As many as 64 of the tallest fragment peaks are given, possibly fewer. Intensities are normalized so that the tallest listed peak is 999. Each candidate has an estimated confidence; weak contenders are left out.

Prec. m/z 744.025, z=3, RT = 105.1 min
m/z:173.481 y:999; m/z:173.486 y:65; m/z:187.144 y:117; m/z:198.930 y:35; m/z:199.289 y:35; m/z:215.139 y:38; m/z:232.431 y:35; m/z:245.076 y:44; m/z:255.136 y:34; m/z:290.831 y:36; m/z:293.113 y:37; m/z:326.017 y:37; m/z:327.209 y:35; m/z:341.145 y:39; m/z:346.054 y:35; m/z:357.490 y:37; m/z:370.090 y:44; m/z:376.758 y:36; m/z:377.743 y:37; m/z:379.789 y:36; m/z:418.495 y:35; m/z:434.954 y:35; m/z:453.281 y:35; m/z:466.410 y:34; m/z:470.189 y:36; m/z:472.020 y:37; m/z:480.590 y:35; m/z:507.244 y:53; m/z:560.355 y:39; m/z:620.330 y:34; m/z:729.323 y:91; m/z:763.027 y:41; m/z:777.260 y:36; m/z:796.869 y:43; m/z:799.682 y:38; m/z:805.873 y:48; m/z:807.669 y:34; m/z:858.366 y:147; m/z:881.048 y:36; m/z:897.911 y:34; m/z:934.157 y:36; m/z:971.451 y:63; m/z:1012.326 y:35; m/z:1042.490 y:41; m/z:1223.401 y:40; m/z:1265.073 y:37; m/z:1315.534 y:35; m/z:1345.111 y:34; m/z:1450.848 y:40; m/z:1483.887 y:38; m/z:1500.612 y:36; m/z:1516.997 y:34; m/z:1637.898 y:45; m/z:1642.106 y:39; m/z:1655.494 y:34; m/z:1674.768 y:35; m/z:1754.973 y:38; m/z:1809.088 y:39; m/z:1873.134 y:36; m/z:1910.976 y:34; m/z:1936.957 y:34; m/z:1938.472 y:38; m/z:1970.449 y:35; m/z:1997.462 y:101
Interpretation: TIYEIPGADEVAIETC(+57.02)SFSK - fairly confident
PTMs: carbamidomethylation on C16
Formula: C98H152N22O35S
Calculated monoisotopic mass: 2229.0511 Da
Share of listed intensity explained: 18%
Bond coverage: 7 of 19
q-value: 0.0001
Residues whose order the peaks leave open: T1-I2, Y3-E4, P6-V11, T15-K20
Peak labels: 858.366 -> y7 | 187.144 -> a2 | 729.323 -> y6 | 971.451 -> y8 | 507.244 -> b4 | 805.873 -> y15²⁺ | 796.869 -> y15-H2O²⁺ | 1042.490 -> y9 | 215.139 -> b2 | 620.330 -> b5

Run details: This sample is of Chlamydomonas reinhardtii origin. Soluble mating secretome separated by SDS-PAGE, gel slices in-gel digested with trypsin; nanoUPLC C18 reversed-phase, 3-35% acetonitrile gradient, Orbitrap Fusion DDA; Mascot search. Sample details: material: soluble secretome of mating gametes; extract: SDS-PAGE gel slice, tryptic digest. The digestion used trypsin. The fragmentation method was HCD, and the measurements were made on Orbitrap Fusion.